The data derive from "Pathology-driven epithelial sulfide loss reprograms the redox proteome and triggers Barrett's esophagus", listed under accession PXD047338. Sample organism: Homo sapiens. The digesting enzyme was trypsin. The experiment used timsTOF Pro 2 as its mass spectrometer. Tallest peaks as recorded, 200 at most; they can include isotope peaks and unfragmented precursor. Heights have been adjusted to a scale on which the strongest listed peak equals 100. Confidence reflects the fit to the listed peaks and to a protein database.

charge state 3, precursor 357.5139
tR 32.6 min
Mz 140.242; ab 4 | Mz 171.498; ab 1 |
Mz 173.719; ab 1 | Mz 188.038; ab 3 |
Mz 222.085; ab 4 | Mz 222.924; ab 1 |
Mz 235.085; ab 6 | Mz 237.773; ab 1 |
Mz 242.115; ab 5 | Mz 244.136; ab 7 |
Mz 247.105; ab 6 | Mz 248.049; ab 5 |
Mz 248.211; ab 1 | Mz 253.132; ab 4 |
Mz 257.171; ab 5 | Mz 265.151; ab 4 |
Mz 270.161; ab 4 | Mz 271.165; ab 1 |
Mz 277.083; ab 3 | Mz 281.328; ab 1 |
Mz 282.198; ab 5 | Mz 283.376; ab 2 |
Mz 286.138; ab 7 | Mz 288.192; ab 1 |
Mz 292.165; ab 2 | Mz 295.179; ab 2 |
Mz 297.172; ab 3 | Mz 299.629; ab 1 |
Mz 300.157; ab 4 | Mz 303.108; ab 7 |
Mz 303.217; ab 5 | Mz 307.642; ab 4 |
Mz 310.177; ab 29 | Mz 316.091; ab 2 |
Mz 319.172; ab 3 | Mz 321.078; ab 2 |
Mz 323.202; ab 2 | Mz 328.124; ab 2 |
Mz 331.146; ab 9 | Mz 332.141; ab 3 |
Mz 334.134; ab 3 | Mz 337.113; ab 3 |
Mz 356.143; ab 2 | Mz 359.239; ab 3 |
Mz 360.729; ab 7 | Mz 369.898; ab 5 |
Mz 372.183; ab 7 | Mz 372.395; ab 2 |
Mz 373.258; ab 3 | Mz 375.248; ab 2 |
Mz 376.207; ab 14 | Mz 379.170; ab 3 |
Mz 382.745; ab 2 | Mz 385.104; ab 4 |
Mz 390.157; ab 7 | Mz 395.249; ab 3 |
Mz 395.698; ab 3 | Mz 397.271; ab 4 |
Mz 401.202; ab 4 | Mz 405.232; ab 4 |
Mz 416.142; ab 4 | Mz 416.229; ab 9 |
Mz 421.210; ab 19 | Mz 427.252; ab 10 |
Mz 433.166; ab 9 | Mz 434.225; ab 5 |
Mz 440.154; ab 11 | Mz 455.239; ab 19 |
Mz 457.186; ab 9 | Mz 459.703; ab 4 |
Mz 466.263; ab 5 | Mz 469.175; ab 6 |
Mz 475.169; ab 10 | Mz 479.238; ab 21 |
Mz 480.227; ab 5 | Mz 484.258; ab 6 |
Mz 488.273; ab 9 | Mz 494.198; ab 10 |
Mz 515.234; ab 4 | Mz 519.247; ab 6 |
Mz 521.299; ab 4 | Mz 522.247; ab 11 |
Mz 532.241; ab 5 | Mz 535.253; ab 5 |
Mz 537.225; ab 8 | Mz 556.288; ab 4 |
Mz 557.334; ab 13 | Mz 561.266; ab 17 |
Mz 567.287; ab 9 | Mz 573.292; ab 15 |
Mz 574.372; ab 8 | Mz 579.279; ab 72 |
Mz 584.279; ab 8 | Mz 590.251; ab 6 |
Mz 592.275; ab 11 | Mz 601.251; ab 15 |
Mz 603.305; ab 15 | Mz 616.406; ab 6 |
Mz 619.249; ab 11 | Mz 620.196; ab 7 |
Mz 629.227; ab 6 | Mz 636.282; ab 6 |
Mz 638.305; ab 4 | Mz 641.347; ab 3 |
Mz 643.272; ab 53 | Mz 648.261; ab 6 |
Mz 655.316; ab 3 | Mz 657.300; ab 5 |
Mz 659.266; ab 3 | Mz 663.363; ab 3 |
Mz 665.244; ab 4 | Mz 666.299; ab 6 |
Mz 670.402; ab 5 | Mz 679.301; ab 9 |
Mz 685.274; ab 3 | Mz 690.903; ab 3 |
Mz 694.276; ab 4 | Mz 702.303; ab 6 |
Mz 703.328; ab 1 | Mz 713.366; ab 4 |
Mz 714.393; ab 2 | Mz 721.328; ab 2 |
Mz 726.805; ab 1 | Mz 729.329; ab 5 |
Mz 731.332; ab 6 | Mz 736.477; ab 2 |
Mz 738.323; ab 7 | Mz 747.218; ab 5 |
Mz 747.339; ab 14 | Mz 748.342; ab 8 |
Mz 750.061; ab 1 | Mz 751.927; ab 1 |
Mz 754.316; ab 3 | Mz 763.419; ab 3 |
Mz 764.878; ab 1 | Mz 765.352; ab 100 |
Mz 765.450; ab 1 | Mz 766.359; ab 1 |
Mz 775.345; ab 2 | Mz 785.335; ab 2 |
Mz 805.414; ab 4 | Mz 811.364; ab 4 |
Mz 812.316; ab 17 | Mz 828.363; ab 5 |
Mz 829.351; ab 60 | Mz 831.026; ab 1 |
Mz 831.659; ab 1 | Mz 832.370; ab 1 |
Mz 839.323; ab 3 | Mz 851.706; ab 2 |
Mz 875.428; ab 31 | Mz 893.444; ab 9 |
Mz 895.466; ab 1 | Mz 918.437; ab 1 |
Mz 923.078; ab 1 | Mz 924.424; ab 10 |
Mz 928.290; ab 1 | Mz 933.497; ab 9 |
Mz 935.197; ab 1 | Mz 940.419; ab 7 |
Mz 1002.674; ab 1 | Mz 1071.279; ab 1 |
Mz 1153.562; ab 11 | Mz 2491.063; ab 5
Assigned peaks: 310.18 y2 +YK, 643.27 y5 +GM(ox)E, 829.35 y6 +W, 924.42 b7, 292.17 y2-18, 421.21 y3-18, 579.28 y5-64, 765.35 y6-64, 893.44 y7-64, 940.42 y7-17, 372.18 b6-18^2, 766.36 y6-64 iso1
ID: LKWGM(ox)EYK (98%)
Modified residues: oxidation on M5 | Chemical formula: C50H75N11O13S | Calculated mass: 1069.5267 Da | Explained intensity: 32% | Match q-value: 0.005 | Protein match: Small nuclear ribonucleoprotein F (SNRPF, P62306) | Residues: 23-30 | Protein's organism: Homo sapiens | Observed mass: 1069.520 Da | Order taken from the database: L1-K2, G4-E6